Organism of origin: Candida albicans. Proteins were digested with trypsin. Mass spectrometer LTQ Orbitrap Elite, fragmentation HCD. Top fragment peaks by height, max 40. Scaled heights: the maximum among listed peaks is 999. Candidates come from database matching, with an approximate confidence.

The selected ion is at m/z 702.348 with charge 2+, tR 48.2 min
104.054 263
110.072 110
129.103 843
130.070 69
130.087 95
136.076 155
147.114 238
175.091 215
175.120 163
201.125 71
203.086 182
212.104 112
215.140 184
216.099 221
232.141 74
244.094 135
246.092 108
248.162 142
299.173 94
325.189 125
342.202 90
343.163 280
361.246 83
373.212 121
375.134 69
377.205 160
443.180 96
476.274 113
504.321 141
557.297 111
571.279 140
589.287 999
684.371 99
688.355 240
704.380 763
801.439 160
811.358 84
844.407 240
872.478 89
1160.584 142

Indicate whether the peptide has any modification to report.
The answer is no.

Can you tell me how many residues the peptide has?
13 residues.

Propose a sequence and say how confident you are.
MATNNALVPDTEK
Confidence: high, 99%

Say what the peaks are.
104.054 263 imm. M
110.072 110 ?
129.103 843 y1-H2O
130.070 69 ?
130.087 95 y1-NH3
136.076 155 ?
147.114 238 y1
175.091 215 a2
175.120 163 ?
201.125 71 ?
203.086 182 b2
212.104 112 ?
215.140 184 ?
216.099 221 ?
232.141 74 ?
244.094 135 ?
246.092 108 ?
248.162 142 ?
299.173 94 int. NAL
325.189 125 ?
342.202 90 ?
343.163 280 ?
361.246 83 ?
373.212 121 ?
375.134 69 ?
377.205 160 y3
443.180 96 int. PDTE
476.274 113 ?
504.321 141 ?
557.297 111 ?
571.279 140 y5-H2O
589.287 999 y5
684.371 99 ?
688.355 240 y6
704.380 763 ?
801.439 160 y7
811.358 84 ?
844.407 240 ?
872.478 89 y8
1160.584 142 ?